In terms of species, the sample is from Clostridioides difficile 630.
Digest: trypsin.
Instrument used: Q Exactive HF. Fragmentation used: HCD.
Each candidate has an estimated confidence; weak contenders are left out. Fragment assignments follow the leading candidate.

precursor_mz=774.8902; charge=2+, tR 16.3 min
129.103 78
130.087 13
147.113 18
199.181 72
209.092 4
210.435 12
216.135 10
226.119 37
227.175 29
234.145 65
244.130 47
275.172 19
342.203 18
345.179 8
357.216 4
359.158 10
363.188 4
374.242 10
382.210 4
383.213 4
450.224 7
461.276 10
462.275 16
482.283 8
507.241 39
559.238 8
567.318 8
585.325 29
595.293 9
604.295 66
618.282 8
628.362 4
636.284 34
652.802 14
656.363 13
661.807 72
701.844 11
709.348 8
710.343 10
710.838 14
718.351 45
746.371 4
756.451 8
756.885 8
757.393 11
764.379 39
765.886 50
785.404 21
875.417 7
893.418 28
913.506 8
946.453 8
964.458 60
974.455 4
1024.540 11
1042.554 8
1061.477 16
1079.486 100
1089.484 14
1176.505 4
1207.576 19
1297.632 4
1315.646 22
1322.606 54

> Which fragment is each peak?
147.113 (y1+ +K); 234.145 (y2+ +S); 363.188 (y3+ +E); 450.224 (y4+ +S); 507.241 (y5+ +G); 636.284 (y6+ +E); 764.379 (y7+ +K); 893.418 (y8+ +E); 964.458 (y9+ +A); 1079.486 (y10+ +D); 1207.576 (y11+ +K); 604.295 (y11++); 1322.606 (y12+ +D); 661.807 (y12++); 718.351 (y13++ +L); 227.175 (b2+ +LL); 342.203 (b3+ +D); 585.325 (b5+ +KD); 656.363 (b6+ +A); 785.404 (b7+ +E); 913.506 (b8+ +K); 1315.646 (b12+); 701.844 (b13++ +S); 129.103 (y1-H2O+); 130.087 (y1-NH3+); 216.135 (y2-H2O+); 345.179 (y3-H2O+); 746.371 (y7-H2O+); 875.417 (y8-H2O+); 946.453 (y9-H2O+); 1061.477 (y10-H2O+); 595.293 (y11-H2O++); 652.802 (y12-H2O++); 709.348 (y13-H2O++); 567.318 (b5-H2O+); 1024.540 (b9-H2O+); 1297.632 (b12-H2O+); 199.181 (a2+); 765.886 (precursor-H2O++); 244.130 (internal DK); 357.216 (internal LDK); 359.158 (internal DKD)

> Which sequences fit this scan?
LLDKDAEKEGSESK
Assignment confidence: 0.99
Could also be: -

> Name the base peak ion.
The peak at m/z 1079.486 is the ion y10+, which here means the last 10 residues (DAEKEGSESK), charge 1+.

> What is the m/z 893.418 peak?
Peak at m/z 893.418, assigned y8+: the last 8 residues (EKEGSESK), charge 1+.